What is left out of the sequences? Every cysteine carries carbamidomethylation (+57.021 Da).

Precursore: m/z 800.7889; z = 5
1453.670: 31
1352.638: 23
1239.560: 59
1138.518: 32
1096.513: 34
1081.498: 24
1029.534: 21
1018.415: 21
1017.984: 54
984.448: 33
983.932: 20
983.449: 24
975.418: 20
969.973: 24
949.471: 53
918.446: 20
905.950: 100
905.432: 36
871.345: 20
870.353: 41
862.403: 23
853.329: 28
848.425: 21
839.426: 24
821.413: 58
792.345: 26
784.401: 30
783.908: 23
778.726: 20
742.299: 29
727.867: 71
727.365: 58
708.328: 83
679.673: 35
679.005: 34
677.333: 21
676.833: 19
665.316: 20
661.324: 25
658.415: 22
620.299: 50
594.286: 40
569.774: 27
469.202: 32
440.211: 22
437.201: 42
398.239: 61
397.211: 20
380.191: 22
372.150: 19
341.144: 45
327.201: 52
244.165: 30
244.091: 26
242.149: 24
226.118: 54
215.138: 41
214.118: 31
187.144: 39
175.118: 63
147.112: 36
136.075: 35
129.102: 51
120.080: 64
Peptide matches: {"LEHDVNIQFPDKDDGNQPQDQITITGYEKNTEAAR": "90%"}
Precursor error: +5.0 ppm
Cleavages seen: 13 of 34
Observed mass: 3998.908 Da
Residues the ladder does not order: L1-H3, D4-V5, F9-G15, N16-Q17, P18-Q21, T23-I24, G26-K29, N30-A34
What each peak is:
175.118: y1
661.324: y6
569.774: y10^2+
620.299: y11^2+
727.365: y13^2+
783.908: y14^2+
679.005: y18^3+
380.191: b3
594.286: b5
708.328: b6
821.413: b7
949.471: b8
862.403: b15^2+
983.449: b17^2+
839.426: y15-NH3^2+
215.138: a2
327.201: internal VNI
341.144: internal PQD
372.150: internal QDQ
469.202: internal QPQD
120.080: imm F
136.075: imm Y
727.867: y13^2+ isotope

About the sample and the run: organism=Homo sapiens. The sample: clinical group: histologically normal; time: fetal; material: liver; extract: basic reversed-phase peptide fractionation; method: basic reversed-phase fractionation, LTQ Orbitrap Elite; fraction: 22. Cleaved with trypsin. Dissociation method: HCD.